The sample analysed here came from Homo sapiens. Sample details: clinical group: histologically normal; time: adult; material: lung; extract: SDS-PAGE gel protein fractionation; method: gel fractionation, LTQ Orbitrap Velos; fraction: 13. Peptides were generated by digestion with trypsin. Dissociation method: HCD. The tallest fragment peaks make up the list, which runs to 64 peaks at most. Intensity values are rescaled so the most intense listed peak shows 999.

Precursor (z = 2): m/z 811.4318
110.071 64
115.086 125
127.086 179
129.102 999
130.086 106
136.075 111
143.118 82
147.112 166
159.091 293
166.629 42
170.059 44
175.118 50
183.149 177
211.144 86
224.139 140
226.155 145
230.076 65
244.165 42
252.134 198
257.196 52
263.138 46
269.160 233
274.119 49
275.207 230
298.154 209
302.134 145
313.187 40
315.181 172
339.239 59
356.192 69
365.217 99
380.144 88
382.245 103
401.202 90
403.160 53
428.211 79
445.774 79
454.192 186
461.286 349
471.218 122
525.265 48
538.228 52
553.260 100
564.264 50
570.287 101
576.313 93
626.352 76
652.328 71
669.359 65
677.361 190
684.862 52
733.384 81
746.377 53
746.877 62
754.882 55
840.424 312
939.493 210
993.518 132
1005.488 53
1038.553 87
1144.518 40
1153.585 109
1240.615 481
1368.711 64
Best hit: (carb)-IPKSDVVYTDWKK - 99%
Modified residues: carbamylation on the N-terminus
Molecular formula: C75H116N18O22
Calculated monoisotopic mass: 1620.8512 Da
Bonds covered: 12 of 12
Protein match: Alpha-1-acid glycoprotein 1 (ORM1, P02763)
Position in protein: 168-180
Species: Homo sapiens
Observed mass: 1620.849 Da
Ions assigned: a1+ (129.102), y1-NH3+ (130.086), imm(Y) (136.075), y1+ (147.112), imm(W) (159.091), a2+ (226.155), y2-H2O+ (257.196), internal VY (263.138), y2+ (275.207), internal SDV (302.134), internal PKS (313.187), internal WK (315.181), b3-NH3+ (365.217), internal YTD (380.144), b3+ (382.245), internal SDVV (401.202), internal TDW (403.160), internal PKSD (428.211), y3+ (461.286), y4+ (576.313), internal PKSDVV (626.352), y5+ (677.361), y11++ (684.862), y12++ (733.384), y6+ (840.424), y7+ (939.493), y8+ (1038.553), y9+ (1153.585), y10+ (1240.615), y11+ (1368.711)